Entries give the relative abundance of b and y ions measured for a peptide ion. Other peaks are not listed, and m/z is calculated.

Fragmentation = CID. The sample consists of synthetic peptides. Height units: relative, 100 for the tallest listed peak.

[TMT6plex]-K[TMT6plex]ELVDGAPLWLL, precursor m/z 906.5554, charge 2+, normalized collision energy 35
431.27 = 1 "y3"
550.84 = 6 "b6^2"
586.36 = 22 "b7^2"
587.43 = 12 "b1"
634.88 = 20 "b8^2"
641.40 = 14 "y5"
691.43 = 100 "b9^2"
716.47 = 3 "b2"
769.46 = 2 "y7"
784.47 = 97 "b10^2"
829.55 = 3 "b3"
841.01 = 83 "b11^2"
928.62 = 7 "b4"
1043.65 = 36 "b5"
1100.67 = 4 "b6"
1171.71 = 48 "b7"
1381.85 = 7 "b9"

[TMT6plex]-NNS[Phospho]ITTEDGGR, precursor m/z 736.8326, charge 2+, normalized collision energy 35
232.14 = 1 "y2"
289.16 = 100 "y3"
317.64 = 3 "y6^2"
344.21 = 13 "b1"
368.17 = 3 "y7^2"
404.19 = 32 "y4"
424.71 = 2 "y8^2"
458.26 = 19 "b2"
508.21 = 2 "y9^2"
533.23 = 17 "y5"
565.23 = 6 "y10^2"
625.25 = 11 "b3"
634.28 = 32 "y6"
839.39 = 5 "b5"
848.41 = 61 "y8"
940.43 = 4 "b6"
1015.41 = 7 "y9"
1069.48 = 15 "b7"
1129.45 = 7 "y10"
1184.50 = 79 "b8"
1241.52 = 1 "b9"
1298.55 = 9 "b10"

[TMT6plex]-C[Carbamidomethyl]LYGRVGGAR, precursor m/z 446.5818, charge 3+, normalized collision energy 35
152.09 = 1 "y3^2"
175.12 = 23 "y1"
180.60 = 2 "y4^2"
230.14 = 13 "y5^2"
246.16 = 3 "y2"
303.18 = 8 "y3"
308.19 = 4 "y6^2"
336.70 = 4 "y7^2"
360.20 = 76 "y4"
390.20 = 29 "b1"
418.23 = 13 "y8^2"
440.24 = 37 "b5^2"
459.27 = 63 "y5"
474.77 = 15 "y9^2"
489.77 = 6 "b6^2"
503.28 = 66 "b2"
518.28 = 7 "b7^2"
546.79 = 35 "b8^2"
582.31 = 100 "b9^2"
666.35 = 29 "b3"
723.37 = 12 "b4"

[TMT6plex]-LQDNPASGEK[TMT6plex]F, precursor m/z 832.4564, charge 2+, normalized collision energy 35
343.25 = 8 "b1"
471.31 = 10 "b2"
523.34 = 20 "y2"
586.34 = 100 "b3"
652.39 = 4 "y3"
661.33 = 2 "y10^2"
700.38 = 31 "b4"
709.41 = 11 "y4"
749.92 = 22 "b10^2"
796.44 = 13 "y5"
797.44 = 10 "b5"
867.48 = 6 "y6"
868.47 = 9 "b6"
955.50 = 6 "b7"
964.53 = 33 "y7"
1012.53 = 1 "b8"
1078.57 = 78 "y8"
1141.57 = 12 "b9"
1193.60 = 8 "y9"
1321.66 = 7 "y10"

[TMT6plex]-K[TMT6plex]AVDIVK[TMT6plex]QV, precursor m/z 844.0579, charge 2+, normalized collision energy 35
436.78 = 5 "b4^2"
493.33 = 2 "b5^2"
542.86 = 3 "b6^2"
587.43 = 27 "b1"
603.40 = 25 "y3"
658.47 = 14 "b2"
702.47 = 14 "y4"
721.49 = 91 "b7^2"
757.53 = 19 "b3"
785.52 = 60 "b8^2"
815.56 = 80 "y5"
872.56 = 100 "b4"
930.58 = 16 "y6"
985.64 = 14 "b5"
1029.65 = 9 "y7"
1084.71 = 21 "b6"
1100.69 = 30 "y8"

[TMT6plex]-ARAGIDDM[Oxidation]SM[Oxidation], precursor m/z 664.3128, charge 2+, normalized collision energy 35
253.09 = 4 "y2"
301.21 = 2 "b1"
349.73 = 2 "b5^2"
400.12 = 6 "y3"
407.24 = 63 "b6^2"
457.31 = 3 "b2"
464.76 = 100 "b7^2"
515.15 = 9 "y4"
528.35 = 1 "b3"
538.27 = 6 "b8^2"
581.79 = 21 "b9^2"
585.37 = 1 "b4"
698.45 = 3 "b5"
813.48 = 26 "b6"
871.32 = 2 "y8"
928.50 = 20 "b7"
1027.42 = 1 "y9"
1075.54 = 2 "b8"
1162.57 = 2 "b9"